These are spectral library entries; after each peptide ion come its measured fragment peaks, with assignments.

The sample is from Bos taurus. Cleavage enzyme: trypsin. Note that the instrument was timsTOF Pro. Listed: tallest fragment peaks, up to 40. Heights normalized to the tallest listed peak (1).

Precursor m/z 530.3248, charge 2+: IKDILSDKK
226.117 | 0.03
360.172 | 0.02
374.212 | 0.02
385.213 | 0.01
390.236 | 0.02 [y(3)]
394.718 | 0.01
424.206 | 0.02
429.233 | 0.02
464.777 | 0.01 [y(8)-H2O 2+]
470.297 | 0.02 [b(4)]
473.781 | 0.04 [y(8) 2+]
473.794 | 0.03
478.277 | 0.02
480.753 | 0.01
483.181 | 0.02
498.765 | 0.01
511.734 | 0.01
513.745 | 0.02
516.297 | 0.01
521.285 | 0.04
521.300 | 0.04
521.318 | 0.04 [precursor-H2O 2+]
521.811 | 0.03 [precursor-NH3 2+]
522.273 | 0.03
535.247 | 0.02
602.304 | 0.01
664.819 | 0.01
703.432 | 0.05 [y(6)]
746.390 | 0.02
785.429 | 0.03
785.452 | 0.04 [b(7)]
816.471 | 0.02
818.403 | 0.04
818.454 | 0.19 [y(7)]
847.425 | 0.02
887.477 | 0.01
911.417 | 0.02
1058.440 | 0.06
1059.574 | 0.31
1059.639 | 1.00 [precursor]
Match confidence: very high, 99%